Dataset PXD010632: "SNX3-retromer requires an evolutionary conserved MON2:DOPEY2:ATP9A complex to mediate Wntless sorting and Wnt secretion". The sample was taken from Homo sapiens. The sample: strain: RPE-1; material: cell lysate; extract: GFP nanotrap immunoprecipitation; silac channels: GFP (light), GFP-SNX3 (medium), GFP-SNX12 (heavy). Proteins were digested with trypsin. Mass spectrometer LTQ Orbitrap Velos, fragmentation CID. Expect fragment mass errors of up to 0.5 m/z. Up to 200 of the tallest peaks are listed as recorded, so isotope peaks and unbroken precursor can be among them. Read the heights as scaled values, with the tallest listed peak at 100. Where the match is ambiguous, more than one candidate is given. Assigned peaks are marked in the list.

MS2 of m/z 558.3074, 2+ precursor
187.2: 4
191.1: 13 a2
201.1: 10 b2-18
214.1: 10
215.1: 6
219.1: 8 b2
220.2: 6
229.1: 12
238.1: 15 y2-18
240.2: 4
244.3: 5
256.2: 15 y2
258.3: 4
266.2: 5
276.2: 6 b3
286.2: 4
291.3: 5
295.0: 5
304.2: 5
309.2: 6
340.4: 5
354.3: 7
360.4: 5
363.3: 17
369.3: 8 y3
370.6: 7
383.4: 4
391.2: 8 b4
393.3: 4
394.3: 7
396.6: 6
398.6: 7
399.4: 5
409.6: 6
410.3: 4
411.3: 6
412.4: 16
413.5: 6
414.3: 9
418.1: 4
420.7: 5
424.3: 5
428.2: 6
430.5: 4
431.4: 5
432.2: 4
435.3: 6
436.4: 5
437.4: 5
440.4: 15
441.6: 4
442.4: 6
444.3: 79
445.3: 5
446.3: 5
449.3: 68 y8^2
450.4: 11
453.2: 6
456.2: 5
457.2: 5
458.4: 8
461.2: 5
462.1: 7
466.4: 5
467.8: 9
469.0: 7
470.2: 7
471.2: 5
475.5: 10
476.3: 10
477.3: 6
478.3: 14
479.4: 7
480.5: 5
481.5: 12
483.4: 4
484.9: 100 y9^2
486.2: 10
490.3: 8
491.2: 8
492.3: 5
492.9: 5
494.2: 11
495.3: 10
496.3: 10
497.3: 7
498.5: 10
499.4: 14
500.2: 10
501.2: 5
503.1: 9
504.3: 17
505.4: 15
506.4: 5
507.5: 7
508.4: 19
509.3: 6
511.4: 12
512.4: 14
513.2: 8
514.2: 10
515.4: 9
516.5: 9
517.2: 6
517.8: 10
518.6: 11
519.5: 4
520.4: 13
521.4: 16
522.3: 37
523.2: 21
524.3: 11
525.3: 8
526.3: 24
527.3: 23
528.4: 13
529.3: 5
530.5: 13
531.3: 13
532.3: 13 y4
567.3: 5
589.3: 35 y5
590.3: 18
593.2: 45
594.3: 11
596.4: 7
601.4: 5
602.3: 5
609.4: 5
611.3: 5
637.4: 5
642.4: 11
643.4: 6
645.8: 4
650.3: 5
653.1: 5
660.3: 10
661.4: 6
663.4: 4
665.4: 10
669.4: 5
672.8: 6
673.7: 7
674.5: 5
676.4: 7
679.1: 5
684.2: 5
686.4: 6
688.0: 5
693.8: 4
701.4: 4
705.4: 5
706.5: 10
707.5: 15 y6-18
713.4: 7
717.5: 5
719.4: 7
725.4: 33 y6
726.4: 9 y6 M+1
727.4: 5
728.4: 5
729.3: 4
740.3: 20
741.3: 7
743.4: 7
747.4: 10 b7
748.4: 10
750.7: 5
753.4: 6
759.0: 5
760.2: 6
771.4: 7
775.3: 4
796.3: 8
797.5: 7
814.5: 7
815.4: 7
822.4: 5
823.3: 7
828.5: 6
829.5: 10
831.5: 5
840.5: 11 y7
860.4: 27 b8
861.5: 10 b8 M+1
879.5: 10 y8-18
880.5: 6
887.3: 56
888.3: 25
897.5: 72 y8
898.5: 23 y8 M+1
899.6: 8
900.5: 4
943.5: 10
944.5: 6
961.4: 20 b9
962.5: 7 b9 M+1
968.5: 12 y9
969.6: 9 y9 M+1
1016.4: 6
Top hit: FAGDK(+8)GYLTK(+8) [0.99]
Modified residues: a heavy SILAC label on K5 and a heavy SILAC label on K10; Explained intensity: 27%; Bonds covered: 9 of 9; Protein's organism: Homo sapiens; Order taken from the database: none